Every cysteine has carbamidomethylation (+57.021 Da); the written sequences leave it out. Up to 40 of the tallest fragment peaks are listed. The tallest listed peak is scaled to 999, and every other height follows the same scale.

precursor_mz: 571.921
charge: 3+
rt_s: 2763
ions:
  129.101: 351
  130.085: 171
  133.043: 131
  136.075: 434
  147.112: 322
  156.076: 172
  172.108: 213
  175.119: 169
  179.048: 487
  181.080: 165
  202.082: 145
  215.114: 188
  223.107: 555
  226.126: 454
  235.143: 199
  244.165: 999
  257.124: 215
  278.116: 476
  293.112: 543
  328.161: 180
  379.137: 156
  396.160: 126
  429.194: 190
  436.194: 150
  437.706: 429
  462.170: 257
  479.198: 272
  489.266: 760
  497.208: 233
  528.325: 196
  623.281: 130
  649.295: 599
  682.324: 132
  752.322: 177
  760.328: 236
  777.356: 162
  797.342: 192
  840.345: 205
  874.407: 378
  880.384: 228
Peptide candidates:
1. [Carbamyl]-HSQTIDDPQCPSGTK - highly likely, 85%
Mods: carbamylation on the N-terminus
Monoisotopic mass: 1712.7424 Da
Cleavages seen: 7 of 14
Protein match: Collagen alpha-1(IV) chain (COL4A1, P02462)
Protein positions: 1451-1465
Organism: Homo sapiens
Measured neutral mass: 1712.741 Da
Peak labels:
| m/z | ion |
|---|---|
| 129.101 | y1-H2O |
| 130.085 | y1-NH3 |
| 133.043 | imm. C(cam) |
| 147.112 | y1 |
| 379.137 | b3-NH3 |
| 396.160 | b3 |
| 429.194 | y8-NH3++ |
| 437.706 | y8++ |
| 479.198 | b4-H2O |
| 489.266 | y5 |
| 497.208 | b4 |
| 649.295 | y6 |
| 760.328 | y7-NH3 |
| 777.356 | y7 |
| 840.345 | b7 |
| 874.407 | y8 |

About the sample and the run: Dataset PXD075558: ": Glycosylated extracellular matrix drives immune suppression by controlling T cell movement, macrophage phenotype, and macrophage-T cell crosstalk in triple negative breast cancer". Taxon: Homo sapiens. Decellularized tissue solubilised in 8 M urea, reduced and alkylated, PNGase F, LysC and trypsin digestion, C18 desalting, label-free Q Exactive Plus with Ultimate 3000 LC. Digestion of the proteins employed trypsin.